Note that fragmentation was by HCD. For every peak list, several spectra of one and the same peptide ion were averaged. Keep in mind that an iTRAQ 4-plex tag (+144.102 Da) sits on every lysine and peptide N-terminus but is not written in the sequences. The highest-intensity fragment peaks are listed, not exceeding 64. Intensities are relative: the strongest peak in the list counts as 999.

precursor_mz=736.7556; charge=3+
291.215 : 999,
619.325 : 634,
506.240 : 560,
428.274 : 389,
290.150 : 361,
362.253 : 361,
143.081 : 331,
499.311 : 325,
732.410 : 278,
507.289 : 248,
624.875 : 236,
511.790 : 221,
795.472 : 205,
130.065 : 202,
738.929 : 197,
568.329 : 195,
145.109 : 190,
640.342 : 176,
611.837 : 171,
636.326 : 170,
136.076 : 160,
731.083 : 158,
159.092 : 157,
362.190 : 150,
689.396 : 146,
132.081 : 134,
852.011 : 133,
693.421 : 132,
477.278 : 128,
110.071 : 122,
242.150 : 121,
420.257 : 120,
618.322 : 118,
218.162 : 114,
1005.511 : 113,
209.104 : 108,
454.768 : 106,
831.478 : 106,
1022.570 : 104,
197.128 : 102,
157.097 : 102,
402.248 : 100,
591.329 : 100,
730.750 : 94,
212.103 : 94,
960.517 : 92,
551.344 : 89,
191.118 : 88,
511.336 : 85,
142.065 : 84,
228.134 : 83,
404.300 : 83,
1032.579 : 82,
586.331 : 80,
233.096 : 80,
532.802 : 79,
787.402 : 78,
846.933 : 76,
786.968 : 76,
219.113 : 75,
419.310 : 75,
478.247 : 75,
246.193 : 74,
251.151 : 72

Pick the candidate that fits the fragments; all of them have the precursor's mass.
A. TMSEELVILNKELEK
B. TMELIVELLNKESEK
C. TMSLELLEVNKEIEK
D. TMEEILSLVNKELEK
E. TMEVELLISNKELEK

TMELIVELLNKESEK (B).

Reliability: 0.99
Annotated peaks: 145.11 is tag ion, 218.16 is a1+, 228.13 is int. LN, 291.22 is y1+, 402.25 is y2-H2O+, 420.26 is y2+, 454.77 is y5++, 478.25 is a3+, 506.24 is b3+, 507.29 is y3+, 511.79 is y6++, 568.33 is y7++, 591.33 is a4+, 618.32 is y4-H2O+, 619.33 is b4+, 624.88 is y8++, 636.33 is y4+, 689.40 is y9++, 730.75 is precursor-H2O+++, 731.08 is precursor-NH3+++, 732.41 is b5+, 738.93 is y10++, 786.97 is b11++, 795.47 is y11++, 831.48 is b6+, 852.01 is y12++, 960.52 is b7+, 1022.57 is y6+